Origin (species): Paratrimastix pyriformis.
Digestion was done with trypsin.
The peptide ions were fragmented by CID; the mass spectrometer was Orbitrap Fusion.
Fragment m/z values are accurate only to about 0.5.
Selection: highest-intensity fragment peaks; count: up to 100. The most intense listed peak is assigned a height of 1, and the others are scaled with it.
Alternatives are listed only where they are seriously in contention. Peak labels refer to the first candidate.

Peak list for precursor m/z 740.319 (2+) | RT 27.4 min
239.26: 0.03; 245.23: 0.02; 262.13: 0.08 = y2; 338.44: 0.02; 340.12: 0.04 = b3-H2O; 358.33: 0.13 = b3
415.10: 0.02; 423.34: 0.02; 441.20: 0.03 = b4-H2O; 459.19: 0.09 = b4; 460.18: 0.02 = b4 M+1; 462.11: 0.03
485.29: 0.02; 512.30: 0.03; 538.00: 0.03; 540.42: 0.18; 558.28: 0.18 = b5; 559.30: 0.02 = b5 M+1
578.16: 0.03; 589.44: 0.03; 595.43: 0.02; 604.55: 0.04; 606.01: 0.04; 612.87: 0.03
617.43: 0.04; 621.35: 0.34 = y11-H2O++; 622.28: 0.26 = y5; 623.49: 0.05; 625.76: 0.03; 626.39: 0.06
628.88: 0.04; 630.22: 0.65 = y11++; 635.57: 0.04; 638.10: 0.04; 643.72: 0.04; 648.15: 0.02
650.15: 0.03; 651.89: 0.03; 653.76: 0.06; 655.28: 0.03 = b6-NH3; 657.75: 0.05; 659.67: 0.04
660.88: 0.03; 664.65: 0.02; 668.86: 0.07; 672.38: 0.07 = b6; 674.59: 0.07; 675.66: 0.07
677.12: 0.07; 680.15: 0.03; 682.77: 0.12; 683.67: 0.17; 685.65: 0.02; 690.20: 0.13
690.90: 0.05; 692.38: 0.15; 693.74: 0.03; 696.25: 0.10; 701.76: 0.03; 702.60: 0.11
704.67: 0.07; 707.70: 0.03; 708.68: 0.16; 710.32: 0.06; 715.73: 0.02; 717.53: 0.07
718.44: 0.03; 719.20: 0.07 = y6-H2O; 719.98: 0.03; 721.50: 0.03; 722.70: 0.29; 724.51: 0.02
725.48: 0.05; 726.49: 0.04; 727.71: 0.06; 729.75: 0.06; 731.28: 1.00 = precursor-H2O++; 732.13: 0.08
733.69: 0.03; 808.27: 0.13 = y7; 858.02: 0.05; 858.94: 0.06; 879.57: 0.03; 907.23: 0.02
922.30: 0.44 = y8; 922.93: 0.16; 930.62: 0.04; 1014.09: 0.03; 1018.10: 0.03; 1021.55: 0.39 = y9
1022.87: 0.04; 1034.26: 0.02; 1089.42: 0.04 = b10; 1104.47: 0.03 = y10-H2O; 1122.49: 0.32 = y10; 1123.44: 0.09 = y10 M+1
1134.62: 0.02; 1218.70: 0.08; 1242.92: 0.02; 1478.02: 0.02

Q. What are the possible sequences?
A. YGHTVNADC(+57.02)AESR - near certain, 99%